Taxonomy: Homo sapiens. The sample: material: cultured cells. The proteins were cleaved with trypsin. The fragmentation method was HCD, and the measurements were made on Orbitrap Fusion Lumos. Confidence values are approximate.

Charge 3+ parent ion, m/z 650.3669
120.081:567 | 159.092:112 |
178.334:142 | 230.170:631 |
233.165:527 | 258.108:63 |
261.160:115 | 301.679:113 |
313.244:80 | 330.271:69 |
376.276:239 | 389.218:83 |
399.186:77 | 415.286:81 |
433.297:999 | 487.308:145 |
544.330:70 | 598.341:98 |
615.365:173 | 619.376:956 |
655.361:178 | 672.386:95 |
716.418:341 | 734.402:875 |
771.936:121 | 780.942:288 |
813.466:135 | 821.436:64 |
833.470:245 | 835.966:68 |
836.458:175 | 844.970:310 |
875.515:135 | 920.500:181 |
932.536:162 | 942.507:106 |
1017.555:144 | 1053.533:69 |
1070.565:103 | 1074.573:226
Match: FLQEK[+229.1629]GPSVDWGK[+229.1629]
Confidence in the match: 99%
Runners-up: none
PTMs: a TMT 6/10/11-plex tag on K5 and a TMT 6/10/11-plex tag on K13
Molecular formula: C85[13C]8H143N19[15N]2O24
Calculated mass: 1948.0824 Da
Mass error: -1.8 ppm
Bonds covered: 11 of 12
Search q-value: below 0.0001
Source protein: UTP--glucose-1-phosphate uridylyltransferase (UGP2, Q16851)
Protein's organism: Homo sapiens
Order not fixed by the main ion series: F1-L2
Fragment assignments:
376.28 → y(1)
433.30 → y(2)
619.38 → y(3)
734.40 → y(4)
833.47 → y(5)
920.50 → y(6)
1017.56 → y(7)
1074.57 → y(8)
716.42 → y(9)++
780.94 → y(10)++
844.97 → y(11)++
261.16 → b(2)
389.22 → b(3)
875.52 → b(5)
932.54 → b(6)
415.29 → y(2)-H2O
301.68 → y(3)-NH3++
771.94 → y(10)-H2O++
835.97 → y(11)-H2O++
836.46 → y(11)-NH3++
233.17 → a(2)
258.11 → int(QE)
399.19 → int(PSVD)
487.31 → int(EK[+229.1629])
544.33 → int(EK[+229.1629]G)
615.37 → int(QEK[+229.1629])
672.39 → int(QEK[+229.1629]G)
120.08 → imm F
159.09 → imm W
230.17 → cleaved tag